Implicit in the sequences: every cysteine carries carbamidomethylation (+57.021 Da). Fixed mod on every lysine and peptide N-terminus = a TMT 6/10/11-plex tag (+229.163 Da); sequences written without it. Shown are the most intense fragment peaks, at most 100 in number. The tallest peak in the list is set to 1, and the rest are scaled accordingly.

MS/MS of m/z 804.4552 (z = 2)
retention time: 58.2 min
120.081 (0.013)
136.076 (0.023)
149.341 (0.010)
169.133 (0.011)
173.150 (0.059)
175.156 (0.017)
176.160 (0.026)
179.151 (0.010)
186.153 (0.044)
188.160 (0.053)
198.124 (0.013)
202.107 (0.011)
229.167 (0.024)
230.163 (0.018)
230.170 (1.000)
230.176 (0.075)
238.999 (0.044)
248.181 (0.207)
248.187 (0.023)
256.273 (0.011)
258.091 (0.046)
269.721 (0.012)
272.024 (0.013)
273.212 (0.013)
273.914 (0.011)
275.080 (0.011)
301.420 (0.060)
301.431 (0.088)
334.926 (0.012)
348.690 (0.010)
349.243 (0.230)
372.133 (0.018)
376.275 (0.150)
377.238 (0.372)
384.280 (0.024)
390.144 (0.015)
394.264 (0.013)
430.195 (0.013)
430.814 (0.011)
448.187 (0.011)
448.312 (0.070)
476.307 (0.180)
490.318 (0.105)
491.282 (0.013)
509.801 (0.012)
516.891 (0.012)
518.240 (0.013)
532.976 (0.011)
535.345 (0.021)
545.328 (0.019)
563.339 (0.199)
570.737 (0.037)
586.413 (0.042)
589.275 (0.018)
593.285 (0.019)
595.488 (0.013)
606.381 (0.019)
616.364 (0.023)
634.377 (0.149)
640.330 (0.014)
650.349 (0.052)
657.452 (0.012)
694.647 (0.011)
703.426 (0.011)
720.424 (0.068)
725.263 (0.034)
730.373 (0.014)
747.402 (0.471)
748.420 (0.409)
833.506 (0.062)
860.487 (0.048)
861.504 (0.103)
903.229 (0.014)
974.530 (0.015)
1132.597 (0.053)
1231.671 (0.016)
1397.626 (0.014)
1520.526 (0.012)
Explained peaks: 376.28 -> y1 | 490.32 -> y2 | 650.35 -> y3 | 747.40 -> y4 | 860.49 -> y5 | 974.53 -> y6 | 1132.60 -> y8 | 1231.67 -> y9 | 377.24 -> b1 | 476.31 -> b2 | 563.34 -> b3 | 634.38 -> b4 | 748.42 -> b5 | 861.50 -> b6 | 730.37 -> y4-NH3 | 545.33 -> b3-H2O | 616.36 -> b4-H2O | 349.24 -> a1 | 448.31 -> a2 | 535.35 -> a3 | 606.38 -> a4 | 720.42 -> a5 | 833.51 -> a6 | 258.09 -> internal PC | 275.08 -> internal CN | 372.13 -> internal PCN | 120.08 -> F immonium | 230.17 -> intact tag
First choice: FVSANLPCNK
Conf.: 99%
Could also be: none
Calculated mass: 1606.8907 Da
Precursor error: +3.2 ppm
Intensity explained: 75%
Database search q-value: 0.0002
Protein: Receptor-type tyrosine-protein phosphatase F (Ptprf, A2A8L5)
Position in protein: 1647-1656
Protein's organism: Mus musculus
Neutral mass: 1606.896 Da
Order not fixed by the main ion series: none

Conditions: This sample is of Mus musculus origin. Sample conditions: run type: fraction series; material: hippocampus; time: 12 months of age; extract: RIPA-insoluble fraction (8 M urea, 2% SDS); tmt mix: wild type and N40K transgenic; fraction: 28. The protease used was trypsin. MS2 spectra: HCD, acquired on Q Exactive HF.